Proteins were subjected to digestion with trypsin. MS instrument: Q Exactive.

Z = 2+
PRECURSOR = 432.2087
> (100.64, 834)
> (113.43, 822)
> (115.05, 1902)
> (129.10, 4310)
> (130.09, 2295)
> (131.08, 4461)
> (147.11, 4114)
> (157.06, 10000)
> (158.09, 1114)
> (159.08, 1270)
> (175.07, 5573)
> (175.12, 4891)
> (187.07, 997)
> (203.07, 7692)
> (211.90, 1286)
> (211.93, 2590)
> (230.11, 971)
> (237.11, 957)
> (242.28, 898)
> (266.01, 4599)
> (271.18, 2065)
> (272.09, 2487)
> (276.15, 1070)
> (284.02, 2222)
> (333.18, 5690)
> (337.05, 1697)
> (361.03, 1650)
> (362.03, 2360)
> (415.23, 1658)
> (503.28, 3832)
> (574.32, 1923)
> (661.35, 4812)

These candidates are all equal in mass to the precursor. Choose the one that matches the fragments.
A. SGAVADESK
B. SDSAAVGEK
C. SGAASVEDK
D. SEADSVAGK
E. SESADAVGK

Answer: B

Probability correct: 0.99
What each peak is:
- 147.11: y1
- 276.15: y2
- 333.18: y3
- 503.28: y5
- 574.32: y6
- 661.35: y7
- 203.07: b2
- 129.10: y1-H2O
- 130.09: y1-NH3
- 272.09: b3-H2O
- 175.07: a2
- 131.08: SA-CO internal
- 159.08: SA internal
- 187.07: GE internal
- 230.11: SAA internal